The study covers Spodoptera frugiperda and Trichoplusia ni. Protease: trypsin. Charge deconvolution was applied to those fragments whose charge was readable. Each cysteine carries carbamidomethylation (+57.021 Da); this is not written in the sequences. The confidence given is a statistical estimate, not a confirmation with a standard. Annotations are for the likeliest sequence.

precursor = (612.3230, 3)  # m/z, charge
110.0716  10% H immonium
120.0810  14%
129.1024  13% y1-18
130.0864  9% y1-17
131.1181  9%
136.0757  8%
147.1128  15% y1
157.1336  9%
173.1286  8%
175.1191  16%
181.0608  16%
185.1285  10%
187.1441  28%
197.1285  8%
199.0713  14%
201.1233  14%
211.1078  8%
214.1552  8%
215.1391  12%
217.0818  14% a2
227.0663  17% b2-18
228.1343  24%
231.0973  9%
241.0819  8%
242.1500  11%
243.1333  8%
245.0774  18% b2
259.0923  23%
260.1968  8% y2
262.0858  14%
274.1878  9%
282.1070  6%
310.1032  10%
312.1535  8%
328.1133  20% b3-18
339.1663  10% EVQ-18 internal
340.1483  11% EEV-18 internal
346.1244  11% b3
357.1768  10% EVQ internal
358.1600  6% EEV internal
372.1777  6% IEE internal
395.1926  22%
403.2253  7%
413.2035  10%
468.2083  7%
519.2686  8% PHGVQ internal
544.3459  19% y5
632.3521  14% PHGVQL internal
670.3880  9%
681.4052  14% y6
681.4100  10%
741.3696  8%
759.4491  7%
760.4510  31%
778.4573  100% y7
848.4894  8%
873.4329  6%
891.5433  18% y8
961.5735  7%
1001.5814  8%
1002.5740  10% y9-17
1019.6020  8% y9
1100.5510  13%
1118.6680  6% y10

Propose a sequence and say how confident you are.
1) EDTIEEVQLPHGVQLK | confident

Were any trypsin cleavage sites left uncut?
No.

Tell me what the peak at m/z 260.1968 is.
m/z 260.1968 is due to y2, that is, the last 2 residues (LK), charge 1+.

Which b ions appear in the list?
b2 and b3.